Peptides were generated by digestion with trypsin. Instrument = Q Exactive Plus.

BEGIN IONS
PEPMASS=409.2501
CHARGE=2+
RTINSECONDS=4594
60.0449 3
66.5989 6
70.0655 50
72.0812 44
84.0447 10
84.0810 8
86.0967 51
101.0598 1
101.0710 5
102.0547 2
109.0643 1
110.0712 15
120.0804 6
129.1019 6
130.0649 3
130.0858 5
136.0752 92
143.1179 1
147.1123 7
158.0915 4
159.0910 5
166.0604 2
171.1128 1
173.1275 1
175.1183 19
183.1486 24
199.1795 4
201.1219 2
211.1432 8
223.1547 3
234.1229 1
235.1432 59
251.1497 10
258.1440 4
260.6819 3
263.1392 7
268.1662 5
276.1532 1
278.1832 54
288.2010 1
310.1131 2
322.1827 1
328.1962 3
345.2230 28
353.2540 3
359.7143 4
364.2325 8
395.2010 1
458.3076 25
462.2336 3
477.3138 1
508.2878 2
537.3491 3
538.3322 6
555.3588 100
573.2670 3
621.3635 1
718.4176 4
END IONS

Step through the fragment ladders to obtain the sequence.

The 2+ precursor at m/z 409.2501 corresponds to a neutral mass of 816.486 Da.

y ions, from the C-terminus, starting at water plus a proton (19.018):
y1 175.1183: +156.1005 = R
y2 288.2010: +113.0827 = L/I
y3 345.2230: +57.0220 = G
y4 458.3076: +113.0846 = L/I
y5 555.3588: +97.0512 = P
y6 718.4176: +163.0588 = Y
Final y -> MH+: 99.08 = V

Answer: the peptide is VYPLGLR, with calculated mass 816.486 Da. The masses do not tell L from I, so that choice is not read from the ladders.

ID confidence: almost certain
Peak labels:
555.3588	y5
136.0752	imm(Y)
235.1432	a2
278.1832	y5^2+
86.0967	imm(L/I)
70.0655	imm(P)
72.0812	imm(V)
345.2230	y3
458.3076	y4
183.1486	internal PL-28
175.1183	y1
211.1432	internal PL
263.1392	b2
538.3322	y5-17
268.1662	internal PLG
158.0915	y1-17
718.4176	y6
359.7143	y6^2+
328.1962	y3-17
288.2010	y2
143.1179	internal LG-28
171.1128	internal LG